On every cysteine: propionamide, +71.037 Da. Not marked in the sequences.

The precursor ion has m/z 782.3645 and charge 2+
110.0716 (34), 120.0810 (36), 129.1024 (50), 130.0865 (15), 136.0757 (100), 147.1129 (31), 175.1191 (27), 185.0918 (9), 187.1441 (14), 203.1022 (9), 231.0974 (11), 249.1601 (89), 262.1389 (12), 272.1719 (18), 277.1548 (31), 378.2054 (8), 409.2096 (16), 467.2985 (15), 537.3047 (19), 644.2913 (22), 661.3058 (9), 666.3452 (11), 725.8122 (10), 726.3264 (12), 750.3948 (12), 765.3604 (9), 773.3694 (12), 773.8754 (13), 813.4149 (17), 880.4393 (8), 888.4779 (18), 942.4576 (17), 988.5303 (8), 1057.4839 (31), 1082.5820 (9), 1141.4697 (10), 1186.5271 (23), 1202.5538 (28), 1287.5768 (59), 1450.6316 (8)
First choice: LYTEDEFEKFDK, probability 99%
Mass error: +0.3 ppm
Explained intensity: 69%
Backbone bonds with an ion: 11 of 11
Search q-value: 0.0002
From protein: ATP-dependent RNA helicase DHX33 (DHX33, Q9H6R0)
Residues whose order the peaks leave open: none
Fragment annotation: 120.0810 immonium F, 129.1024 y(1)-H2O, 130.0865 y(1)-NH3, 136.0757 immonium Y, 147.1129 y(1), 203.1022 internal TE-CO, 231.0974 internal TE, 249.1601 a(2), 262.1389 y(2), 277.1548 b(2), 378.2054 b(3), 409.2096 y(3), 537.3047 y(4), 644.2913 y(10)++, 666.3452 y(5), 813.4149 y(6), 942.4576 y(7), 1057.4839 y(8), 1186.5271 y(9), 1287.5768 y(10), 1450.6316 y(11)

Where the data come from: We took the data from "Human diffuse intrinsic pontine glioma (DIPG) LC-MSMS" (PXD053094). The biological material was derived from Homo sapiens. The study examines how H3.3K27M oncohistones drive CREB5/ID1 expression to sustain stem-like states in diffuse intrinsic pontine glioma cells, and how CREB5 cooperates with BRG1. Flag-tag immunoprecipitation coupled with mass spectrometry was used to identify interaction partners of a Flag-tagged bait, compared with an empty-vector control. Conditions of this sample: material: anti-Flag immunoprecipitate from whole-cell lysate; extract: Flag affinity pull-down, SDS-PAGE gel bands. Enzyme used for proteolysis: trypsin. The measurements used Q Exactive HF as the mass spectrometer and HCD for fragmentation.